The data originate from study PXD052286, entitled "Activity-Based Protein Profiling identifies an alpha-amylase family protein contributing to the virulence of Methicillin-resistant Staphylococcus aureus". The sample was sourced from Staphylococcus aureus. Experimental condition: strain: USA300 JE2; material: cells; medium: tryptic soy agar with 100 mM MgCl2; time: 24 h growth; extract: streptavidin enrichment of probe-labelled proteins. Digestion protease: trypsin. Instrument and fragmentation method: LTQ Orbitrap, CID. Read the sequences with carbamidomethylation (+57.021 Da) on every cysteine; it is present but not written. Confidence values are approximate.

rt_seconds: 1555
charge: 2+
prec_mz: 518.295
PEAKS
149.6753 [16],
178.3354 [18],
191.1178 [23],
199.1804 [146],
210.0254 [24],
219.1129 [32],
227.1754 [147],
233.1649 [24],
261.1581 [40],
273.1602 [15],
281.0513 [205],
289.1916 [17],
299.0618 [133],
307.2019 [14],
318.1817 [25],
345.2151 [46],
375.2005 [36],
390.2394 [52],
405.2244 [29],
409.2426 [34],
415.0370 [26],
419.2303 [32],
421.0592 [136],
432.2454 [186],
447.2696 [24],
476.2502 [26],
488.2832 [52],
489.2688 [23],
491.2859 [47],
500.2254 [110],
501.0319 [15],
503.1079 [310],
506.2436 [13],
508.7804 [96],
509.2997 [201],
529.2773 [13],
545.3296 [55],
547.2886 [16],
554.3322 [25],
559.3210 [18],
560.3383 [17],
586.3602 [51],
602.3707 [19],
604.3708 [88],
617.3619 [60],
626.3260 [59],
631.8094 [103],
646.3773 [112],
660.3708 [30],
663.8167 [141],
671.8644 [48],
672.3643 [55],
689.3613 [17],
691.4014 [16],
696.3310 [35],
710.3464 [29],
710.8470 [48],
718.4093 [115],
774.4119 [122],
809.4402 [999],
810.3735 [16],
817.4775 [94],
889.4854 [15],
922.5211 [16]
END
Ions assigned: [(560.3383, "y6+"), (617.3619, "y7+ +G"), (718.4093, "y8+ +T"), (817.4775, "y9+ +V"), (409.2426, "y9++"), (219.1129, "b2+ +AF"), (318.1817, "b3+ +V"), (419.2303, "b4+ +T"), (476.2502, "b5+ +G"), (689.3613, "b8+ +GGV"), (889.4854, "b10+ +SL"), (191.1178, "a2+")]
Proposed sequence: AFVTGGGVSLK, probability 90%
Modifications: none; Monoisotopic mass: 1034.5760 Da; Intensity explained: 10%; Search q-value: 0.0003; Measured neutral mass: 1034.575 Da; Order taken from the database: A1-F2, G6-V8, S9-L10